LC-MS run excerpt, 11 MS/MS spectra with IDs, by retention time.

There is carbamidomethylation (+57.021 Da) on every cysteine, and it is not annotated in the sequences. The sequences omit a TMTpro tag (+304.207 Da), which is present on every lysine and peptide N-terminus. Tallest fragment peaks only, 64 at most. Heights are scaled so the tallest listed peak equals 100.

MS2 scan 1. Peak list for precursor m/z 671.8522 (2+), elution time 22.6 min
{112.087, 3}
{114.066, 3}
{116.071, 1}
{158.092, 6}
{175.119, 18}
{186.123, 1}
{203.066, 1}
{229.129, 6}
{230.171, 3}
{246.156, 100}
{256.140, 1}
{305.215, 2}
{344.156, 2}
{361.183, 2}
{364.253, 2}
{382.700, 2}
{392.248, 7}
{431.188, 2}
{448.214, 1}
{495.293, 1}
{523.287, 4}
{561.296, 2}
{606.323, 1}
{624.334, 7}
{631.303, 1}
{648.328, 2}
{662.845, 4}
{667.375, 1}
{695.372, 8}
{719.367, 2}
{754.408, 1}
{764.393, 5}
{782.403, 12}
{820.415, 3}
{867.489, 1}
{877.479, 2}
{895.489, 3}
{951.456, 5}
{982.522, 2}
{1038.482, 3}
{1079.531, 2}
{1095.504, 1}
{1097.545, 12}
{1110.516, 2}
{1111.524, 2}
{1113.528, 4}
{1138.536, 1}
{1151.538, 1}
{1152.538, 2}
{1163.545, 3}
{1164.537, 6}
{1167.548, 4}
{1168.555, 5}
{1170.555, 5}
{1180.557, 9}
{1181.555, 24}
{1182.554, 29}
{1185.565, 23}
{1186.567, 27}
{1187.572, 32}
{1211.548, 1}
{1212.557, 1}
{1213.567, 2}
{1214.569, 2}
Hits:
- SMTASLSDAR	high
Peak identities: y2 at 246.156; y1 at 175.119; b5 at 782.403; b8 at 1097.545; b4 at 695.372; b3 at 624.334; b1 at 392.248; y2-NH3 at 229.129; y1-NH3 at 158.092; b5-H2O at 764.393; y9 at 951.456; b2 at 523.287; prec-H2O²⁺ at 662.845; y8 at 820.415; b6 at 895.489; imm R-NH3 at 112.087; y7 at 719.367; y6 at 648.328; b6-H2O at 877.479; y4-NH3 at 431.188; y3 at 361.183; y3-NH3 at 344.156; a1 at 364.253; whole tag at 305.215; b8-H2O at 1079.531; b7 at 982.522; y5 at 561.296; a5 at 754.408; b3-H2O at 606.323; a2 at 495.293; a4 at 667.375; y4 at 448.214; y6-NH3 at 631.303; internal SD at 203.066; a6 at 867.489

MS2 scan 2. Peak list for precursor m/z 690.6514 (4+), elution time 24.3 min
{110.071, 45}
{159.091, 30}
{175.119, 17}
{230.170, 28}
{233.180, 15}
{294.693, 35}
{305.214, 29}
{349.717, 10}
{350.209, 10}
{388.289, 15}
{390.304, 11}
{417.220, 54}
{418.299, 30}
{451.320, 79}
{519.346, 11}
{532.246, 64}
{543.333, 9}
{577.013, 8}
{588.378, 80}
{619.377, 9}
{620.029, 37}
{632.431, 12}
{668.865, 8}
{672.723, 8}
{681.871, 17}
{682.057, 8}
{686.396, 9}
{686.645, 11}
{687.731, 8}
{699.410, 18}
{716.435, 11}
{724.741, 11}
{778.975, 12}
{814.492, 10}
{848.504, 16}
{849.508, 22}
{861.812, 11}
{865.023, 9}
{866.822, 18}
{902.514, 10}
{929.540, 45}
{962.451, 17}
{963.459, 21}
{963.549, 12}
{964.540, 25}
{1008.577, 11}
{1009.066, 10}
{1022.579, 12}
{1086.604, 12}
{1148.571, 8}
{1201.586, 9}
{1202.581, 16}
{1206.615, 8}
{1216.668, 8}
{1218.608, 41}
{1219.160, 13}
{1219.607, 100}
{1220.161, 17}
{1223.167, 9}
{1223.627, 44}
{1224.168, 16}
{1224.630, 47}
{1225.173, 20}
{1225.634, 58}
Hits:
- KKEEEATEWQHK	high
Peak identities: y2 at 588.378; y1 at 451.320; b8²⁺ at 929.540; imm H at 110.071; b8³⁺ at 620.029; y2²⁺ at 294.693; imm W at 159.091; whole tag at 305.214; y3-NH3 at 699.410; b5²⁺ at 778.975; b9²⁺ at 1022.579; b10²⁺ at 1086.604; prec-NH3⁴⁺ 13C at 686.645; b10³⁺ at 724.741; y3 at 716.435; y3-NH3²⁺ at 350.209; y4 at 902.514; b6²⁺ at 814.492; b7²⁺ at 865.023; b6³⁺ at 543.333; prec-NH3⁴⁺ at 686.396; b7³⁺ at 577.013; b9³⁺ at 682.057

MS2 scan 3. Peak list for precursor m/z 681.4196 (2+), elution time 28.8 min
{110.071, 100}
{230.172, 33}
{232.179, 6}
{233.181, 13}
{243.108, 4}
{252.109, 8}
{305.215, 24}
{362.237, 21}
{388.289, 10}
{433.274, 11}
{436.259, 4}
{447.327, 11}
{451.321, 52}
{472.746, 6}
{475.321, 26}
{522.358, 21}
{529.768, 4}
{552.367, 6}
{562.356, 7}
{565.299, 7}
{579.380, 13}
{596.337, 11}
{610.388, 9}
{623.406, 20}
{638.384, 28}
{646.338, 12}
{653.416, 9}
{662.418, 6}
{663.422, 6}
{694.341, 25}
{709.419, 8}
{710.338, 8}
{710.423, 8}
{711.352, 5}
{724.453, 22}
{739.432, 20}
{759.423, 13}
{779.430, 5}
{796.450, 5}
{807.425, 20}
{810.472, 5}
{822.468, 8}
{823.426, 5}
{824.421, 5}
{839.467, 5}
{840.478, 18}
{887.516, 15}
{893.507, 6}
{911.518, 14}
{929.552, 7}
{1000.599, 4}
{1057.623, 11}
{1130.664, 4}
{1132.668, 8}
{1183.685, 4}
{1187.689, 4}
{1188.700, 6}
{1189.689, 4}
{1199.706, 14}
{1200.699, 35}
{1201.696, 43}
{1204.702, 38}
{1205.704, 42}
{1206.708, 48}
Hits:
- GLYTTAK	high
Peak identities: y1 at 451.321; b3 at 638.384; b2 at 475.321; whole tag at 305.215; y4 at 724.453; b1 at 362.237; y2 at 522.358; y3 at 623.406; b4 at 739.432; b5 at 840.478; y5 at 887.516; b6 at 911.518; a2 at 447.327; a3 at 610.388; b5-H2O at 822.468; b6-H2O at 893.507; y6 at 1000.599
Likely interfering peptide: M[+15.9949]EELHNQEMQK (3+), giving y2 at 579.380; b3 at 710.338; y3 at 710.423; b4 at 823.426; y4 at 839.467

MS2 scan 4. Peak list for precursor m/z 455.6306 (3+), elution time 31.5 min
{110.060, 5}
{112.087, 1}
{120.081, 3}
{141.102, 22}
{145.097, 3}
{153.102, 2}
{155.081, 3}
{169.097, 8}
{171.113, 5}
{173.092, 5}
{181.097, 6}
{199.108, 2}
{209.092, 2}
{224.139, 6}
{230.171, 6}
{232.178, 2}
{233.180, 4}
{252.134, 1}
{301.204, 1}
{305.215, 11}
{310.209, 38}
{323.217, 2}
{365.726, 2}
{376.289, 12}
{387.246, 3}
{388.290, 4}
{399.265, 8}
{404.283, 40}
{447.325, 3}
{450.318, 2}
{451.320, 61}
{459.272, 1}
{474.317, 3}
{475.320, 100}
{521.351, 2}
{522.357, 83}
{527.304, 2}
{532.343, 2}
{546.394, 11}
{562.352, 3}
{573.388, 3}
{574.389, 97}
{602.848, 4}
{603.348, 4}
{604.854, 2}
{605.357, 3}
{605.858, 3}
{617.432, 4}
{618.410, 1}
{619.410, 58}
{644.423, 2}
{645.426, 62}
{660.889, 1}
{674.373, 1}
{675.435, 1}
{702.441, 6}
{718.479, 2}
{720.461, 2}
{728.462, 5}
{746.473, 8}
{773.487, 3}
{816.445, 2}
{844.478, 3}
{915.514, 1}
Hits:
- VAVATPAK	high
Peak identities: b2 at 475.320; b3 at 574.389; y2 at 522.357; b4 at 645.426; y1 at 451.320; y3 at 619.410; b1 at 404.283; y3²⁺ at 310.209; internal PA-CO at 141.102; a1 at 376.289; whole tag at 305.215; a3 at 546.394; internal PA at 169.097; b5 at 746.473; internal TP-H2O at 181.097; y4-H2O at 702.441; b5-H2O at 728.462; internal AT at 173.092; internal AV at 171.113; a4 at 617.432; a2 at 447.325; internal AT-H2O at 155.081; y5-H2O²⁺ at 387.246; internal AT-CO at 145.097; y5-H2O at 773.487; a5 at 718.479; y4 at 720.461; internal TP at 199.108

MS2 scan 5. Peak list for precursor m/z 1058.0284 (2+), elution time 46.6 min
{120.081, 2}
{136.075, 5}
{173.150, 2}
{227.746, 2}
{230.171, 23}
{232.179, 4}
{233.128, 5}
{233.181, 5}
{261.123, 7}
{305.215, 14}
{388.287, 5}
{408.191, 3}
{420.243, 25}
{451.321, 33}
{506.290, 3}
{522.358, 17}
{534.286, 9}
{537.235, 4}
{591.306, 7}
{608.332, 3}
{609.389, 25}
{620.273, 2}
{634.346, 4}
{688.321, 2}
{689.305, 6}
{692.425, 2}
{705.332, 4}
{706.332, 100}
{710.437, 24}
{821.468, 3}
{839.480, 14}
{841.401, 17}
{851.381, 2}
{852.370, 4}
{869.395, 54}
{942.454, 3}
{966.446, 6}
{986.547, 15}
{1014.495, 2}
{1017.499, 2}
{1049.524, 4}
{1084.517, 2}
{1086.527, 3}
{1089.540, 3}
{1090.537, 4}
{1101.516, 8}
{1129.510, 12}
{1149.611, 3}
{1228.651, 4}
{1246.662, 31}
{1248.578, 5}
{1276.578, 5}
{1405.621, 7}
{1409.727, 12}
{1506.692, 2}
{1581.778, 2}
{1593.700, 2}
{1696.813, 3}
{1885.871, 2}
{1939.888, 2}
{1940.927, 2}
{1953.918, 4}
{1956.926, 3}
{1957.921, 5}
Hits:
- DNGDYPYFETSAK	high
Peak identities: b4 at 706.332; b5 at 869.395; y1 at 451.321; y8 at 1246.662; y3 at 609.389; b1 at 420.243; y4 at 710.437; y2 at 522.358; a5 at 841.401; y6 at 986.547; y5 at 839.480; whole tag at 305.215; b7 at 1129.510; y9 at 1409.727; b2 at 534.286; a7 at 1101.516; b9 at 1405.621; internal YP at 261.123; b3 at 591.306; b4-NH3 at 689.305; b6 at 966.446; internal YP-CO at 233.128; a8 at 1248.578; b8 at 1276.578; imm Y at 136.075; y8-H2O at 1228.651; internal PYFE at 537.235; prec-NH3²⁺ at 1049.524; b5-NH3 at 852.370; internal PYF at 408.191; y5-H2O at 821.468; y7 at 1149.611; a2 at 506.290; b5-H2O at 851.381; b11 at 1593.700; imm F at 120.081; y4-H2O at 692.425; b4-H2O at 688.321; y11 at 1581.778

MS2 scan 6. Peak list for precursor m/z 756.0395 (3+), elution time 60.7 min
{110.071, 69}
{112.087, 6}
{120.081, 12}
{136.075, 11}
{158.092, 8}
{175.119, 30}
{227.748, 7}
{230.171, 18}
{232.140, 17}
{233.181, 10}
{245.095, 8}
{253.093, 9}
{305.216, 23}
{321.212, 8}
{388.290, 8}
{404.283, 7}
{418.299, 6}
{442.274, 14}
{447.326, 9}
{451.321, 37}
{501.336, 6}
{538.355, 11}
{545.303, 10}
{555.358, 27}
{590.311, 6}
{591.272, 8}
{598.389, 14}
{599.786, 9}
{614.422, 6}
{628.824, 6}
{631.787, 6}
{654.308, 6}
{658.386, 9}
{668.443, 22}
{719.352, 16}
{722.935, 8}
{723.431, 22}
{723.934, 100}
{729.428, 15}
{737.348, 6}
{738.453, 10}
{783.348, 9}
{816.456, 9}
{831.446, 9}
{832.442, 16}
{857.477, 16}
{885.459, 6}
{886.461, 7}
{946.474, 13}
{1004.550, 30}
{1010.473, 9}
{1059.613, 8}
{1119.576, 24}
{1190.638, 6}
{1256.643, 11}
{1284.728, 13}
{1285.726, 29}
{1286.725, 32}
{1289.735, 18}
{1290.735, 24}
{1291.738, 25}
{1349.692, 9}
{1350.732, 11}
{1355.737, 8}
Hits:
- SM[+15.9949]DELNHDFQALALEGR	high
Peak identities: imm H at 110.071; y9 at 1004.550; y1 at 175.119; y10 at 1119.576; whole tag at 305.216; y2 at 232.140; b4-CH4SO at 719.352; y8 at 857.477; y7 at 729.428; b6-CH4SO at 946.474; imm F at 120.081; y11 at 1256.643; y5 at 545.303; y6 at 658.386; b6 at 1010.473; b4 at 783.348; y1-NH3 at 158.092; b3-CH4SO at 590.311; y11²⁺ at 628.824; imm R-NH3 at 112.087; b3 at 654.308; b8²⁺ at 631.787

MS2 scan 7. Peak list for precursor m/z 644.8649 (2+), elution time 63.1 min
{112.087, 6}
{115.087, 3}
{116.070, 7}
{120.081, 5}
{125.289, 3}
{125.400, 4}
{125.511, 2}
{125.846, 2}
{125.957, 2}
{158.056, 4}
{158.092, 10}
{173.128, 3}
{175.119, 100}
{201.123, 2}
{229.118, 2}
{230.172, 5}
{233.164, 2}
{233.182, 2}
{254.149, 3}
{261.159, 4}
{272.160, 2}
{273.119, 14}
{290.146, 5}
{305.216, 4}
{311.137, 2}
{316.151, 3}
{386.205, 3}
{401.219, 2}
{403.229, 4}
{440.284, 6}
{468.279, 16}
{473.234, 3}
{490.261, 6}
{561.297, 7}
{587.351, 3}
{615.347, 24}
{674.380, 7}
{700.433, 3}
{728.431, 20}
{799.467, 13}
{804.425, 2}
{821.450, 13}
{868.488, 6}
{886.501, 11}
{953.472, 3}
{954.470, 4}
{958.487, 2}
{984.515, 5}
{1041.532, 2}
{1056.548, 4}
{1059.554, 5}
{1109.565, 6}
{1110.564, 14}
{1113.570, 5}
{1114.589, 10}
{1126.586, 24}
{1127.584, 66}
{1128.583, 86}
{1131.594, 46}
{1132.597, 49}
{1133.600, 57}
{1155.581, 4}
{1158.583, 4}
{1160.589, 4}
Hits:
- YFLASLDR	high
Peak identities: y1 at 175.119; b2 at 615.347; b3 at 728.431; b1 at 468.279; y2-NH3 at 273.119; y7 at 821.450; b4 at 799.467; b5 at 886.501; y1-NH3 at 158.092; y6 at 674.380; y5 at 561.297; b5-H2O at 868.488; imm R-NH3 at 112.087; a1 at 440.284; y4 at 490.261; y2 at 290.146; imm F at 120.081; whole tag at 305.216; y3 at 403.229; y3-NH3 at 386.205; a2 at 587.351; internal SLD at 316.151; internal LAS-H2O at 254.149; y4-NH3 at 473.234; a3 at 700.433; y7-NH3 at 804.425; internal LAS at 272.160

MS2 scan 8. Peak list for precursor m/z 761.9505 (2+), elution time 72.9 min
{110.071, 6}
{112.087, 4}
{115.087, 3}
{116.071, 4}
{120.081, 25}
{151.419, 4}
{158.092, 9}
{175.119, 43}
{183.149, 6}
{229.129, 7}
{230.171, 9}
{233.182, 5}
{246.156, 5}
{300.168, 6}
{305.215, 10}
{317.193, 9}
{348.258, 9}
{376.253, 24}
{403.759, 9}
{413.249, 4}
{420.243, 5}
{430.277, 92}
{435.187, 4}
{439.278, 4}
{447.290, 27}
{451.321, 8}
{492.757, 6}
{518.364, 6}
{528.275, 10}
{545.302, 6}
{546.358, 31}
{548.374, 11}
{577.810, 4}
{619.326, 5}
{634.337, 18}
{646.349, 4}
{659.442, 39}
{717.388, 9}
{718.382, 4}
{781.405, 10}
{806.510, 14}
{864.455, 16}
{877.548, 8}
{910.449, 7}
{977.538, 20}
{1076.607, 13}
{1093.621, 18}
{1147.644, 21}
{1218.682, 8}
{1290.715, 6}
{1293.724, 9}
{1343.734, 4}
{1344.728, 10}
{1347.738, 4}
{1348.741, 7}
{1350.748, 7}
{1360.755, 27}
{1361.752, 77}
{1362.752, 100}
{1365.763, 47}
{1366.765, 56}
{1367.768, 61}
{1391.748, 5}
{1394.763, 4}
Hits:
- AAVLFATDIAAR	high
Peak identities: y4 at 430.277; y1 at 175.119; b4 at 659.442; b3 at 546.358; b2 at 447.290; imm F at 120.081; b1 at 376.253; y11 at 1147.644; y9 at 977.538; b8 at 1093.621; y8 at 864.455; b5 at 806.510; y10 at 1076.607; y5-NH3 at 528.275; whole tag at 305.215; y7 at 717.388; a1 at 348.258; y3 at 317.193; y1-NH3 at 158.092; b6 at 877.548; y2-NH3 at 229.129; y5 at 545.302; y3-NH3 at 300.168; a3 at 518.364; y2 at 246.156; y6 at 646.349; imm R-NH3 at 112.087; internal FATD at 435.187; y4-NH3 at 413.249

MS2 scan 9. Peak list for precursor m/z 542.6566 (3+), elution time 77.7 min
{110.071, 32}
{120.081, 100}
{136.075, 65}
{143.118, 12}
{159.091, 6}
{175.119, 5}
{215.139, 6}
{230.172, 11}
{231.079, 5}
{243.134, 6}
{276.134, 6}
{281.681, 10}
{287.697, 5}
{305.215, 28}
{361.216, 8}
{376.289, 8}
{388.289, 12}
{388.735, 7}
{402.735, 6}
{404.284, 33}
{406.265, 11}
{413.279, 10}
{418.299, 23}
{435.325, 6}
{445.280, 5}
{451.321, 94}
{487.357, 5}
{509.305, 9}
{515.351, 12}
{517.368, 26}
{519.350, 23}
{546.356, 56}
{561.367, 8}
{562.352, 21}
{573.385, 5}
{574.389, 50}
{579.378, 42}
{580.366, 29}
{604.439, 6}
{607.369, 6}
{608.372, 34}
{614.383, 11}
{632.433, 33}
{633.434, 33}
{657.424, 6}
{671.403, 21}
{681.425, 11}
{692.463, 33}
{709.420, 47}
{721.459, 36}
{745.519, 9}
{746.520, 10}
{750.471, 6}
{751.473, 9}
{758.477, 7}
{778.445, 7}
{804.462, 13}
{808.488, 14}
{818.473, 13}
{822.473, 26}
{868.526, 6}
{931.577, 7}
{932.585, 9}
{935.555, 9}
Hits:
- LQYVFGYK	high
Peak identities: imm F at 120.081; y1 at 451.321; imm Y at 136.075; b2 at 546.356; b3 at 709.420; whole tag at 305.215; b1 at 418.299; y3 at 671.403; b4 at 808.488; y4 at 818.473; y2 at 614.383; a3 at 681.425

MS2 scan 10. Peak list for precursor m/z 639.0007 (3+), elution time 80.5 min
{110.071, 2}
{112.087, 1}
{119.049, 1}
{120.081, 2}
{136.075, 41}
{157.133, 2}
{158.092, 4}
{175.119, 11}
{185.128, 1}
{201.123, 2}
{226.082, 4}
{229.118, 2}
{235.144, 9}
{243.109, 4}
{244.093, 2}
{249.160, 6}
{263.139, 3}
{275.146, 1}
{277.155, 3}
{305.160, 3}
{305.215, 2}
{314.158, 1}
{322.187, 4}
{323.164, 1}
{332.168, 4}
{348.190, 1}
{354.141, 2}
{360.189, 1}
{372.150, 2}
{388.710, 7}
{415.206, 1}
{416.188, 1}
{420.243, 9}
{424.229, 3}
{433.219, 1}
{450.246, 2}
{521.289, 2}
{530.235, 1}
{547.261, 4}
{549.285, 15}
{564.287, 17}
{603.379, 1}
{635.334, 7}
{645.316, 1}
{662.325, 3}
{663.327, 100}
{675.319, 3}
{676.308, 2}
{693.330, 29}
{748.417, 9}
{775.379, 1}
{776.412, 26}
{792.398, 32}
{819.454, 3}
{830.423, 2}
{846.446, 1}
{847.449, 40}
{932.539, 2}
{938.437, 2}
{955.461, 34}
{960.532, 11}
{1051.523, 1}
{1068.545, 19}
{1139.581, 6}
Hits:
- DENLALYVENQFR	high
Peak identities: b3 at 663.327; imm Y at 136.075; b5 at 847.449; y7 at 955.461; y6 at 792.398; y5 at 693.330; b4 at 776.412; y8 at 1068.545; y4 at 564.287; b2 at 549.285; b6 at 960.532; y1 at 175.119; b1 at 420.243; internal YV-CO at 235.144; a4 at 748.417; a3 at 635.334; y9 at 1139.581; internal LY-CO at 249.160; y2 at 322.187; y1-NH3 at 158.092; internal EN-H2O at 226.082; y4-NH3 at 547.261; internal NQ at 243.109; a5 at 819.454; internal LY at 277.155; y2-NH3 at 305.160; y5-H2O at 675.319; internal YV at 263.139; y7-NH3 at 938.437; imm F at 120.081; y5-NH3 at 676.308; internal LA-CO at 157.133; y3 at 450.246; internal ENQ-H2O at 354.141; b5-NH3 at 830.423; internal VE at 229.118; internal VE-CO at 201.123; internal EN at 244.093; internal ENQ at 372.150; whole tag at 305.215; a2 at 521.289; a6 at 932.539; y3-NH3 at 433.219; internal ALY at 348.190; b3-H2O at 645.316; imm R-NH3 at 112.087; y6-NH3 at 775.379; internal LA at 185.128; y8-NH3 at 1051.523

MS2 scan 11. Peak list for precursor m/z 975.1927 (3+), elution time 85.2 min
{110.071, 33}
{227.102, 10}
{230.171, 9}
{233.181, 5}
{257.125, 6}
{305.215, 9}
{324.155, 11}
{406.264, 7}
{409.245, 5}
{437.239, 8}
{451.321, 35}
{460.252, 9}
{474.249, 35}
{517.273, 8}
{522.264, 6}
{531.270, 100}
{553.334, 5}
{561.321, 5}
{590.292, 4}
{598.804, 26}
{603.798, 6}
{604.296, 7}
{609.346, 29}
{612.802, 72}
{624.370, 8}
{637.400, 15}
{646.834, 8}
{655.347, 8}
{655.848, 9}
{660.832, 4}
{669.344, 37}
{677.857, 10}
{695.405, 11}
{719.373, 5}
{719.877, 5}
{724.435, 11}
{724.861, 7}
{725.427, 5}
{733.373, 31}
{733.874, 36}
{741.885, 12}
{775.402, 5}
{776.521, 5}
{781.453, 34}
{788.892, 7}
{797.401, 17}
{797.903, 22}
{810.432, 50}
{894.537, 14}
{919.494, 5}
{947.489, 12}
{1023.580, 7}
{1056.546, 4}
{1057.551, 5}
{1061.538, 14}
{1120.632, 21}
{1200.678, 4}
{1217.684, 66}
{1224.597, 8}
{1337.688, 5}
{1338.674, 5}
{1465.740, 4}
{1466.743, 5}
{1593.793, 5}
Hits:
- TFAADHNYLQQLPPEIGSWK	high
Peak identities: b7²⁺ at 531.270; b8²⁺ at 612.802; y8 at 1217.684; b5 at 810.432; b9²⁺ at 669.344; b10²⁺ 13C at 733.874; b6²⁺ at 474.249; y1 at 451.321; y4 at 781.453; imm H at 110.071; b10²⁺ at 733.373; y8²⁺ at 609.346; b11²⁺ 13C at 797.903; y7 at 1120.632; b11²⁺ at 797.401; y2 at 637.400; y5 at 894.537; b7 at 1061.538; b6 at 947.489; internal PPE at 324.155; b4 at 695.405; y3 at 724.435; internal PE at 227.102; whole tag at 305.215; b3 at 624.370; internal LPPE at 437.239; b8 at 1224.597; b10-NH3²⁺ at 724.861; b1 at 406.264; y6 at 1023.580; b11-NH3²⁺ at 788.892; b8-H2O²⁺ 13C at 604.296; internal QQ at 257.125; b7-H2O²⁺ at 522.264; b8-H2O²⁺ at 603.798; a6 at 919.494; b9 at 1337.688; b11 at 1593.793; b2 at 553.334; b10 13C at 1466.743; b10 at 1465.740; b9-NH3²⁺ at 660.832

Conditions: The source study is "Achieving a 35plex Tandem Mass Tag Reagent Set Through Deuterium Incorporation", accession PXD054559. The sample was obtained from Homo sapiens. Experimental condition: material: cells. Digestion enzyme: trypsin. Method used for fragmentation: HCD.